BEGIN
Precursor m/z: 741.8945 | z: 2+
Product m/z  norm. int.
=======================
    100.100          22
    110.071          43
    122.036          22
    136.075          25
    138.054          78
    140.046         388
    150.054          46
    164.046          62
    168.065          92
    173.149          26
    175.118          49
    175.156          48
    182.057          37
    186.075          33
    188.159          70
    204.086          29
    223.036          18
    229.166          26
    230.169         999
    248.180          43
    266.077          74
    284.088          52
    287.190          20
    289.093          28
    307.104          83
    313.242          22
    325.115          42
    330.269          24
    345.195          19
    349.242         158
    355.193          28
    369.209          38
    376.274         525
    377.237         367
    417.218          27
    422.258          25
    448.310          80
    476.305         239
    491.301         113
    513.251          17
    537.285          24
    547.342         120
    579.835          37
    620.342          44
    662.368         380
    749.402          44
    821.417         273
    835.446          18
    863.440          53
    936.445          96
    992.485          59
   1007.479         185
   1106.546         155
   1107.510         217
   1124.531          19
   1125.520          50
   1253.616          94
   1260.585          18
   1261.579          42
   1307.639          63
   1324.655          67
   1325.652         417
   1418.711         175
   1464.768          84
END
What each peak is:
230.169,tag ion
376.274,y1
662.368,b4
377.237,b1
821.417,y5
476.305,b2
1107.510,b8
1007.479,y7
349.242,a1
1106.546,y8
547.342,b3
491.301,y2
936.445,y6
448.310,a2
992.485,b7
863.440,b6
620.342,y3
749.402,b5
835.446,a6
Candidate: (+229.16)-FVADSNEDK(+229.16)
Conf.: firm
Modified residues: a TMT 6/10/11-plex tag on the N-terminus and a TMT 6/10/11-plex tag on K9 | Mass error: -1.6 ppm | Share of listed intensity explained: 60% | Protein match: MACPF domain-containing protein (NEMVEDRAFT_v1g115372, A7SEK6) | Neutral mass: 1481.774 Da | Residues the ladder does not order: none

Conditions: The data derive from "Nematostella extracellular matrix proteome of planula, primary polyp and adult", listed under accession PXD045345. Sample from Nematostella vectensis. Recorded for this sample: material: decellularized mesoglea (extracellular matrix). Protease for the digest: trypsin. Which instrument? Q Exactive.